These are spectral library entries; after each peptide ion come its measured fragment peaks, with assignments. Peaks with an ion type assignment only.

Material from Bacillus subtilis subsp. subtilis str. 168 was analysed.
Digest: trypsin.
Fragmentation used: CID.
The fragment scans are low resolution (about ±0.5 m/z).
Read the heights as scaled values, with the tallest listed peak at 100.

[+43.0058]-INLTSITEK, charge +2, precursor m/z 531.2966
(271.06 18) <b2>
(356.23 15) <a3>
(377.22 12) <y3>
(384.19 29) <b3>
(485.28 30) <b4>
(490.37 7) <y4>
(522.22 100) <p-H2O++>
(554.37 5) <b5-H2O>
(577.34 35) <y5>
(678.42 76) <y6>
(786.39 5) <b7>
(791.53 16) <y7>
(897.59 7) <b8-H2O>
(905.57 32) <y8>
P(correct): 90%